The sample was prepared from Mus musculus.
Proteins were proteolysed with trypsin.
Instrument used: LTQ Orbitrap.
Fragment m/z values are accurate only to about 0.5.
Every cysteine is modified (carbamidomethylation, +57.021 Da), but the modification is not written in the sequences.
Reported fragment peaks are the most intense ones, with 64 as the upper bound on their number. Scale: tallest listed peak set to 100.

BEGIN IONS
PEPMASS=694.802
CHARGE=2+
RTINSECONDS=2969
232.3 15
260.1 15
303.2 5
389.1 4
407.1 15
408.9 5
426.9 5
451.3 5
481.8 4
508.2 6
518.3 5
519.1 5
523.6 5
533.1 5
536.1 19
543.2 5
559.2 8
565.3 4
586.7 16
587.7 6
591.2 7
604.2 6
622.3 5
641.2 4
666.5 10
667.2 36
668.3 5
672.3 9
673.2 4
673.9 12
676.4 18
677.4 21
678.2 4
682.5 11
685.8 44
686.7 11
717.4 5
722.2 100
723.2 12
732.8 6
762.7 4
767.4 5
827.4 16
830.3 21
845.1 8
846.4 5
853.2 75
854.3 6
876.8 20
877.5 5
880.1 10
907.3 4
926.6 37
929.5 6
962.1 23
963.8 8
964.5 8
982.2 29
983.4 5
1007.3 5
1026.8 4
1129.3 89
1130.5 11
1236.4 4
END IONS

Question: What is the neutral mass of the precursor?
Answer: 1387.589 Da, from (m/z − 1.00728) × 2.

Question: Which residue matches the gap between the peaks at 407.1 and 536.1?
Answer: The spacing of 129.0 matches glutamate (E), whose residue mass is 129.0.

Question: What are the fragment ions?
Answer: 722.2 = y(6); 1129.3 = y(9); 853.2 = y(7); 685.8 = p-18^2; 667.2 = b(5); 982.2 = y(8); 536.1 = b(4); 407.1 = b(3); 723.2 = y(6) iso1; 1130.5 = y(9) iso1; 854.3 = y(7) iso1; 508.2 = a(4); 1007.3 = b(8); 668.3 = b(5) iso1; 983.4 = y(8) iso1; 1236.4 = b(10); 389.1 = b(3)-18

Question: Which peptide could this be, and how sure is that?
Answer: CVFEMPNENDK[Label:13C(6)]
Estimated confidence: almost certain
Close rivals: none in contention

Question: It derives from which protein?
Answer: Vesicle-associated membrane protein-associated protein A (Vapa, Q9WV55), residues 128 to 138.

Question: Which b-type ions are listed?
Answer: b3, b4, b5, b8 and b10.

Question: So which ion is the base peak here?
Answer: The peak at m/z 722.2 comes from y(6), that is, the last 6 residues (PNENDK), charge 1+.

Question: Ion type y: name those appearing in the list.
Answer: y6, y7, y8 and y9.